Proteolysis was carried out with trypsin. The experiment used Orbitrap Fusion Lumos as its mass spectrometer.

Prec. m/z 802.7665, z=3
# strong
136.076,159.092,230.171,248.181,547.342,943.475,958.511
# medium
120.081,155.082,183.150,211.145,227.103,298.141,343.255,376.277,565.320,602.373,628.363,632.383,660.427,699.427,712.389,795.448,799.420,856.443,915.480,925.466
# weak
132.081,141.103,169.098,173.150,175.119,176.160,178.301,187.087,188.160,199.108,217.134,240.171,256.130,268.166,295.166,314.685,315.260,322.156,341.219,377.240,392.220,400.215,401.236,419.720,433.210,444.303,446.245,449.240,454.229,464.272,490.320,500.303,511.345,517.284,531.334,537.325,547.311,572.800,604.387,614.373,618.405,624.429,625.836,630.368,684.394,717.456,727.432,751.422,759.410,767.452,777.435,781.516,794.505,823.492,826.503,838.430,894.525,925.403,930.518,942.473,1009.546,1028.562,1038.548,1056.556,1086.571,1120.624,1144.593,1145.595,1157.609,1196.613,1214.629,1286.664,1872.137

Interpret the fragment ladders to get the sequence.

Precursor m/z 802.7665 at 3+ works out to 2405.278 Da neutral mass.

The y ions, taken from the C-terminus, build up from water plus a proton (19.018):
y1 376.277: +357.259 = K(+229.16)
y2 490.320: +114.043 = N
y3 547.342: +57.022 = G
y4 660.427: +113.085 = L/I
y5 823.492: +163.065 = Y
y6 894.525: +71.033 = A
y8 1120.624: +226.099 = maybe E + P; order not shown
From the final y ion to the whole peptide (MH+): 1285.66 = an unresolved gap

From a start of one proton (1.007), the b ions read from the N-terminal end:
b1 343.255: +342.248 = L/I with the terminal +229.16
b2 444.303: +101.048 = T
b3 531.334: +87.031 = S
b4 632.383: +101.049 = T
b5 795.448: +163.065 = Y
b6 958.511: +163.063 = Y
b7 1144.593: +186.082 = W
b9 1286.664: +142.071 = a mass that would fit A + A

So far the sequence reads (tmt)-LTSTYYW[142.071 Da][226.099 Da]AYLGNK(tmt), with masses in place of the unread parts. Leu and Ile weigh the same, so both are written L.

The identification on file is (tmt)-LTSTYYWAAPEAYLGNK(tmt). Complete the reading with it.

142.071 Da is AA, whose residues add up to 142.074.
226.099 Da is PE, whose residues add up to 226.095.
The whole peptide comes to 2405.267 Da, against 2405.278 measured.

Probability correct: 99%
Peak labels: 376.277: y1 +K(tmt), 490.320: y2 +N, 547.342: y3 +G, 660.427: y4 +L, 823.492: y5 +Y, 894.525: y6 +A, 1120.624: y8 +PE, 343.255: b1 +(tmt)-L, 444.303: b2 +T, 531.334: b3 +S, 632.383: b4 +T, 795.448: b5 +Y, 958.511: b6 +Y, 1144.593: b7 +W, 1286.664: b9 +AA, 614.373: b4-H2O, 777.435: b5-H2O, 315.260: a1, 604.387: a4, 767.452: a5, 930.518: a6, 298.141: internal-APE, 136.076: imm Y, 159.092: imm W, 230.171: cleaved tag, 1145.595: b7 isotope